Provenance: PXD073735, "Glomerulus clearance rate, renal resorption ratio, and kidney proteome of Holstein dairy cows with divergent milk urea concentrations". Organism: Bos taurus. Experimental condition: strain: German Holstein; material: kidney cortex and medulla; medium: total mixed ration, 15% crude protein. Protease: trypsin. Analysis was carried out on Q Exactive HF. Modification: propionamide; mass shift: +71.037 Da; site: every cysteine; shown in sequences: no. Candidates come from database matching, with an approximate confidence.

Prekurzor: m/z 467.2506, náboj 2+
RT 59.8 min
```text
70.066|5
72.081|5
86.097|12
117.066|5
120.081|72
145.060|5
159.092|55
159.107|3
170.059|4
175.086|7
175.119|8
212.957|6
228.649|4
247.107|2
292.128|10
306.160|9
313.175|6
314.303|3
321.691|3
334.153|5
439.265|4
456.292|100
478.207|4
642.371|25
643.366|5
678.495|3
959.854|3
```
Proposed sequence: SGFWPALR
Reliability: 0.95
Calculated mass: 932.4868 Da; Error: -0.2 ppm; Matched intensity: 89%; Bonds covered: 4 of 7; Residues whose order the peaks leave open: S1-G2, P5-L7
Peak assignments: y1 (175.119), y4 (456.292), y4^2+ (228.649), y5 (642.371), y5^2+ (321.691), b2 (145.060), b3 (292.128), b4 (478.207), y4-NH3 (439.265), y5-NH3^2+ (313.175), a2 (117.066), int FW-CO (306.160), int FW (334.153), imm. P (70.066), imm. L/I (86.097), imm. F (120.081), imm. W (159.092)